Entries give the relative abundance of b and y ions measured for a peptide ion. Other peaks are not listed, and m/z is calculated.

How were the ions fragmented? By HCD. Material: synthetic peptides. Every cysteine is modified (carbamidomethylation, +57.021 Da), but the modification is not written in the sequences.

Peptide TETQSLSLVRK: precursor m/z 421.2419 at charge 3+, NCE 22
516.314 = 100% y9^2,
231.098 = 20% b2,
580.835 = 18% y10^2,
602.398 = 11% y5,
465.790 = 7% y8^2,
802.515 = 5% y7,
402.282 = 4% y3,
547.236 = 3% b5,
147.113 = 3% y1,
401.761 = 3% y7^2,
301.703 = 2% y5^2,
515.366 = 2% y4,
303.214 = 1% y2

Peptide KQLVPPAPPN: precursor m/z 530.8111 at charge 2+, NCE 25
592.309 = 100% y6,
327.166 = 86% y3,
734.456 = 78% b7,
469.313 = 68% b4,
230.114 = 12% y2,
831.509 = 7% b8,
133.061 = 3% y1,
416.258 = 3% b8^2,
566.366 = 3% b5,
367.732 = 2% b7^2,
257.161 = 2% b2,
398.203 = 2% y4,
495.256 = 2% y5,
464.784 = 1% b9^2,
691.377 = 1% y7

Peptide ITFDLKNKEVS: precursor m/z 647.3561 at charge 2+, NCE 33
215.139 = 100% b2,
590.814 = 54% y10^2,
545.301 = 44% b9^2,
540.290 = 40% y9^2,
477.234 = 36% b4,
205.118 = 34% y2,
1079.573 = 29% y9,
704.394 = 28% y6,
932.505 = 23% y8,
594.835 = 23% b10^2,
817.478 = 22% y7,
576.299 = 21% y5,
1089.594 = 14% b9,
409.243 = 13% y7^2,
1180.621 = 12% y10,
106.050 = 11% y1,
466.756 = 10% y8^2,
462.256 = 10% y4,
832.456 = 7% b7,
960.551 = 6% b8,
480.779 = 5% b8^2,
590.318 = 5% b5,
334.161 = 3% y3,
718.413 = 3% b6,
362.207 = 1% b3

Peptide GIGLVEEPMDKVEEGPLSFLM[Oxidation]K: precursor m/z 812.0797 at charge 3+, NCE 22
997.976 = 100% y17^2,
1047.510 = 80% y18^2,
868.934 = 52% y15^2,
851.470 = 41% y7,
1132.563 = 39% y20^2,
341.218 = 37% b4,
933.455 = 36% y16^2,
792.385 = 31% b15^2,
908.491 = 31% y8,
440.287 = 30% b5,
698.372 = 29% b7,
763.874 = 28% b14^2,
699.353 = 26% b13^2,
228.134 = 21% b3,
426.238 = 21% y7^2,
1037.534 = 21% y9,
171.113 = 16% b2,
634.831 = 14% b12^2,
147.113 = 14% y1,
554.301 = 13% y4,
1166.576 = 12% y10,
454.749 = 12% y8^2,
519.270 = 10% y9^2,
697.373 = 9% y12^2,
641.333 = 9% y5

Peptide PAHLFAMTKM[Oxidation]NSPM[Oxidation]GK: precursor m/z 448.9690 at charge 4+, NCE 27
614.280 = 100% y11^2,
419.240 = 93% b4,
513.241 = 71% y9^2,
448.222 = 70% y4,
306.156 = 69% b3,
578.762 = 59% y10^2,
283.658 = 36% b5^2,
637.346 = 34% b6,
566.309 = 30% b5,
687.814 = 29% y12^2,
319.176 = 29% b6^2,
147.113 = 22% y1,
535.254 = 21% y5,
649.297 = 19% y6,
462.717 = 18% y8^2,
565.939 = 16% y15^3,
629.807 = 12% b11^2,
204.134 = 11% y2,
333.181 = 9% b9^3,
224.615 = 9% y4^2,
169.097 = 8% b2